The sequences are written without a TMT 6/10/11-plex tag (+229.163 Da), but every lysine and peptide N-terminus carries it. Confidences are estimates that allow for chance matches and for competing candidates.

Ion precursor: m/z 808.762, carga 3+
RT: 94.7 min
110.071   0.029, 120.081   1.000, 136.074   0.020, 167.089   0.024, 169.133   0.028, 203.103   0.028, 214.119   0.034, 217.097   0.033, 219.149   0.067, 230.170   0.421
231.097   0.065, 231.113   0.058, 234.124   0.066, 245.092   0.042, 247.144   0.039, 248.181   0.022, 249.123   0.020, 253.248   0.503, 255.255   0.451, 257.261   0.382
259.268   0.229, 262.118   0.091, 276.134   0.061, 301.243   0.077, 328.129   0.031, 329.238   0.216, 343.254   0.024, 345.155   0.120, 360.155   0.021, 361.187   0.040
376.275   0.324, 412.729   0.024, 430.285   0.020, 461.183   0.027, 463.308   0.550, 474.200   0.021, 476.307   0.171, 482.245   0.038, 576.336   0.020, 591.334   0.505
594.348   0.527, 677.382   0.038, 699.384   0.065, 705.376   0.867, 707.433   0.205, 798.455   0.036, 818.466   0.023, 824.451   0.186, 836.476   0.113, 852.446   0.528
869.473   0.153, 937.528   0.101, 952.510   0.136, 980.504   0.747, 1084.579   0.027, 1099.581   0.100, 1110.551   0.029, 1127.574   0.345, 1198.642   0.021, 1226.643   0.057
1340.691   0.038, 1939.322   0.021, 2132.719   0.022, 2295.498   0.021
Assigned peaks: y1+ 376.275, y2+ 463.308, y3+ 594.348, y4+ 707.433, y5+ 836.476, y6+ 937.528, y8+ 1198.642, b1+ 329.238, b2+ 476.307, b3+ 591.334, b4+ 705.376, b5+ 852.446, b6+ 980.504, b7+ 1127.574, b8+ 1226.643, b9+ 1340.691, y3-H2O+ 576.336, y5-H2O+ 818.466, b7-NH3+ 1110.551, a1+ 301.243, a4+ 677.382, a5+ 824.451, a6+ 952.510, a7+ 1099.581, int. TE-CO 203.103, int. VN 214.119, int. FV-CO 219.149, int. TE 231.097, int. FT-H2O 231.113, int. NF-CO 234.124, int. FV 247.144, int. FT 249.123, int. NF 262.118, int. FQ 276.134, int. FVN 361.187, imm. F 120.081, tag ion 230.170
Proposed peptide: VFDNFQFVNFTEIMSK 0.99
PTMs: only the fixed ones
Formula: C108[13C]8H172N22[15N]2O30S
Theoretical neutral mass: 2423.2601 Da
Matched intensity: 76%
Bond coverage: 15 of 15
Organism: Pisum sativum
Residues the ladder does not order: none

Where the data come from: Taxon: Lathyrus oleraceus subsp. oleraceus. Conditions of this sample: material: seed protein isolate. Protein cleavage by trypsin. The instrument used was Q Exactive.